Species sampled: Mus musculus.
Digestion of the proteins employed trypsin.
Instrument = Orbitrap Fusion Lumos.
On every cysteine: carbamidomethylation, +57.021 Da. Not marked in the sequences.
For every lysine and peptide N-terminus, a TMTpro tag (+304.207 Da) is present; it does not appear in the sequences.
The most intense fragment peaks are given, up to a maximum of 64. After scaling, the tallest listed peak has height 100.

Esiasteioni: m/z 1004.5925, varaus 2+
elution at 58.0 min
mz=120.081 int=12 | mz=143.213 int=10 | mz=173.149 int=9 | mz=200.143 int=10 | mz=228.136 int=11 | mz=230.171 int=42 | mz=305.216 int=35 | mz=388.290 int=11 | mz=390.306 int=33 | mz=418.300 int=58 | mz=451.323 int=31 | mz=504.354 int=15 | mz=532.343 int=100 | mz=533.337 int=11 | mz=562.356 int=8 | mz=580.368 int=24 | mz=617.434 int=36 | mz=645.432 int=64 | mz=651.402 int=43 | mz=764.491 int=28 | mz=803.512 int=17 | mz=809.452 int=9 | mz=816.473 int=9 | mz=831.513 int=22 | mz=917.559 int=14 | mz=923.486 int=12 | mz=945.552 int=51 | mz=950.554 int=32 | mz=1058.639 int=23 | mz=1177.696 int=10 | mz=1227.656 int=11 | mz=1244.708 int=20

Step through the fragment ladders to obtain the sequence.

The precursor sits at m/z 1004.5925 with charge 2+, so the neutral mass is 2007.170 Da.

Reading from the C-terminal end, the y series starts at water plus a proton (19.018):
y1 451.323: +432.305 = K(+304.21)
y2 580.368: +129.045 = E
y3 651.402: +71.034 = A
y4 764.491: +113.089 = L/I
y ion 950.554: +186.063 = tentatively W, or A + D, or E + G, order unknown
y ion 1177.696: +227.142 = tentatively A + R, or L/I + N, or Q + V, order unknown
Spacing between the final y ion and MH+: 830.48 = a stretch of undetermined residues

b series, N-terminal residue first, counted from a proton (1.007):
b1 418.300: +417.293 = L/I with the terminal +304.21
b2 532.343: +114.043 = N
b3 645.432: +113.089 = L/I
b4 831.513: +186.081 = W
b5 945.552: +114.039 = N
b6 1058.639: +113.087 = L/I
b ion 1244.708: +186.069 = tentatively W, or A + D, or E + G, order unknown

These steps get as far as LNLWNL[186.069 Da]LAEK, leaving the gaps open. L is written for L/I.

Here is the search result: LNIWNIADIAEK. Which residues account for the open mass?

- AD: calculated 186.064, observed 186.069
Peptide mass: 2007.165 Da (calculated).

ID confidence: 99%
Explained peaks:
y1 +K: 451.32
y2 +E: 580.37
y3 +A: 651.40
y4 +I: 764.49
y6 +AD: 950.55
y8 +NI: 1177.70
b1 +L: 418.30
b2 +N: 532.34
b3 +I: 645.43
b4 +W: 831.51
b5 +N: 945.55
b6 +I: 1058.64
b8 +AD: 1244.71
y2-H2O: 562.36
a1: 390.31
a2: 504.35
a3: 617.43
a4: 803.51
a5: 917.56
internal NI-CO: 200.14
internal NI: 228.14
tag ion: 305.22